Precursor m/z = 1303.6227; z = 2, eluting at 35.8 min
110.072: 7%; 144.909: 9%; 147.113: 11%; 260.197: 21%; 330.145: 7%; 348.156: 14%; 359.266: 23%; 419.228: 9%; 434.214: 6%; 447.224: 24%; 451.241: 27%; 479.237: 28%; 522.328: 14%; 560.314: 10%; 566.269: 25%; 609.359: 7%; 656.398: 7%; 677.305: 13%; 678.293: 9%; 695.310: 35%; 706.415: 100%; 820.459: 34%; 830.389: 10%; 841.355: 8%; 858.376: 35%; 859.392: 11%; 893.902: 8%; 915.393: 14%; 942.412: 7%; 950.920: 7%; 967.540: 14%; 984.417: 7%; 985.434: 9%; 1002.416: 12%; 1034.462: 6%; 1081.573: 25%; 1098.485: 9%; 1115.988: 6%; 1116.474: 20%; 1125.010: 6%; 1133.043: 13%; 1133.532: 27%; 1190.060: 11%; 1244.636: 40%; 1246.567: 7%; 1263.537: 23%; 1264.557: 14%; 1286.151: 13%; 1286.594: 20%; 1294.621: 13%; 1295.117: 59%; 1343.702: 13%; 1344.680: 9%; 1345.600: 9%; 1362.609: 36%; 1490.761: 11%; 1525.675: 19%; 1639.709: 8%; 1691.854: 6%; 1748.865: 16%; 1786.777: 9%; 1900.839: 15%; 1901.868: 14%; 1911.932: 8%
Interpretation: LNNHSEYGSNFVYNFNPSYVIK [almost certain, 99%]
Modified residues: none
Chemical formula: C120H168N30O36
Calculated monoisotopic mass: 2605.2238 Da
Precursor mass error: +2.7 ppm
Share of listed intensity explained: 82%
Bond coverage: 20 of 21
Organism: Cellulophaga lytica
Order not fixed by the main ion series: L1-N2
Peak identities: 147.113 y1, 260.197 y2, 359.266 y3, 522.328 y4, 609.359 y5, 706.415 y6, 820.459 y7, 967.540 y8, 1081.573 y9, 1244.636 y10, 1343.702 y11, 1490.761 y12, 1691.854 y14, 1748.865 y15, 1911.932 y16, 1133.043 y19²⁺, 1190.060 y20²⁺, 479.237 b4, 566.269 b5, 695.310 b6, 858.376 b7, 915.393 b8, 1002.416 b9, 1116.474 b10, 1263.537 b11, 1362.609 b12, 1525.675 b13, 1639.709 b14, 1786.777 b15, 893.902 b15²⁺, 1900.839 b16, 950.920 b16²⁺, 677.305 b6-H2O, 678.293 b6-NH3, 841.355 b7-NH3, 984.417 b9-H2O, 1345.600 b12-NH3, 942.412 b16-NH3²⁺, 1034.462 b18-NH3²⁺, 1115.988 b19-NH3²⁺, 451.241 a4, 1294.621 parent-H2O²⁺, 1295.117 parent-NH3²⁺, 330.145 int PSY-H2O, 348.156 int PSY, 447.224 int PSYV, 110.072 immonium H

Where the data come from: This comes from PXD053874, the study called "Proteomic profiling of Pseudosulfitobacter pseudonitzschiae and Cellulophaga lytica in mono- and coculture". Organisms in this study: Cellulophaga lytica and Pseudosulfitobacter pseudonitzschiae. Sample conditions: material: cells from agar colonies; medium: RMAR agar (1.2% agar). Proteins were subjected to digestion with trypsin. How were the spectra acquired? On Orbitrap Exploris 480, using HCD.